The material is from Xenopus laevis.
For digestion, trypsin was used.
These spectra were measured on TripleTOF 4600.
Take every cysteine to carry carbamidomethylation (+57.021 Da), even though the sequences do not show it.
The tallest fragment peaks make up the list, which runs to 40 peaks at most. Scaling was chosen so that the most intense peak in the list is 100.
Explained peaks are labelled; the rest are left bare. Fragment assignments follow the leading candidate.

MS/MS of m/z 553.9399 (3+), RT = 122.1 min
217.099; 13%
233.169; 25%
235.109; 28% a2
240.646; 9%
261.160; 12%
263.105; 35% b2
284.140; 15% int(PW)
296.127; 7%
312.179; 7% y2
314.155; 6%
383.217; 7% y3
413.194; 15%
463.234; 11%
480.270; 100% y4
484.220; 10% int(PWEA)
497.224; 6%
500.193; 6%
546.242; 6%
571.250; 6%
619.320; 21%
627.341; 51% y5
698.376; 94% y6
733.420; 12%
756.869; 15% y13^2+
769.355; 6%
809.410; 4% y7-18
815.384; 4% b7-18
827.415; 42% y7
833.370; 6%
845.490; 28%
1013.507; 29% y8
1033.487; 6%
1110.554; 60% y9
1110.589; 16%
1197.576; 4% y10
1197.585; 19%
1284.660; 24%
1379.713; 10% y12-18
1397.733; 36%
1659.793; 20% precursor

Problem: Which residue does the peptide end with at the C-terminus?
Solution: Arginine, symbol R.

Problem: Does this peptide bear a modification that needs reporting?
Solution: Negative.

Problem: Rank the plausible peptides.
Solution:
* FDLSSPWEAFPAHR (confidence 0.99)

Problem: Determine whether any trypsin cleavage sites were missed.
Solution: Missed sites: 0.